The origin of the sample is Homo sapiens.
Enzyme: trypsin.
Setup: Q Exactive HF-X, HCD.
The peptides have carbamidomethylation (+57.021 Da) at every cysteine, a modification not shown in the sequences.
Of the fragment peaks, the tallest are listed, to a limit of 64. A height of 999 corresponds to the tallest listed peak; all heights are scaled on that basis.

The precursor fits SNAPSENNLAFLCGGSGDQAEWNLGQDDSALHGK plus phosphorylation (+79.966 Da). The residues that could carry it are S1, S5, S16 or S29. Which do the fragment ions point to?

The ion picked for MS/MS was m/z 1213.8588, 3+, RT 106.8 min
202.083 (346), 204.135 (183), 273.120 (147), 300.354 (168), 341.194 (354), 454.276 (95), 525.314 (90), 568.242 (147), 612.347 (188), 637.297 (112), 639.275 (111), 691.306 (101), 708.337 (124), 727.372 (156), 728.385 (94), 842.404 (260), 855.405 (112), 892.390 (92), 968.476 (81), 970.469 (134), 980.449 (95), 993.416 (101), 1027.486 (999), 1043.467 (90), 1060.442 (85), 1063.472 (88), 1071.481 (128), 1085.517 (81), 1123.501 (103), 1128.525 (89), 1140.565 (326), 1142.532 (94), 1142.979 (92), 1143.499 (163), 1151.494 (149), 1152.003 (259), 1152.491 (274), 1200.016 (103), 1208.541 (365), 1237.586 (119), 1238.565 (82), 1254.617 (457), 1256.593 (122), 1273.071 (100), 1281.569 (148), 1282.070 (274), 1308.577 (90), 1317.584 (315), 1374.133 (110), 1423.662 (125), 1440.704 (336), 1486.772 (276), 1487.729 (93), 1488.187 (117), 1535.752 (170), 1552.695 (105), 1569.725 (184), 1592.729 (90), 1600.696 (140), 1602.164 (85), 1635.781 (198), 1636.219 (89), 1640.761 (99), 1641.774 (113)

Placement on S5 fits b2 at 202.083 and b3 at 273.120; placement on S1 does not. The signal assigned to y21^2 at 1071.481, y22^2 at 1151.494 and y24^2 at 1281.569 is compatible with S5 and not with S16. y10 at 1027.486, y12 at 1254.617 and y13 at 1440.704 can be matched with the modification on S5, but not with it on S29. The modified residue is S5: SNAPS[+79.9663]ENNLAFLCGGSGDQAEWNLGQDDSALHGK.

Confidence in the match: 99%
What each peak is: y10 (1027.486); y12 (1254.617); y3 (341.194); b2 (202.083); y13 (1440.704); y11 (1140.565); y24^2 M+1 (1282.070); y8 (842.404); y22^2 M+1 (1152.003); y6 (612.347); y14 (1569.725); y2 (204.135); y7 (727.372); y22^2 (1151.494); y24^2 (1281.569); b6-98 (568.242); b3 (273.120); y9 (970.469); y21^2 (1071.481); y13-17 (1423.662); y12-17 (1237.586); y15 M+1 (1641.774); y14-17 (1552.695); y24-17^2 (1273.071); y15 (1640.761); y4 (454.276); b10-98 (980.449); y22-17^2 (1142.979); y25-17^2 (1308.577); y5 (525.314)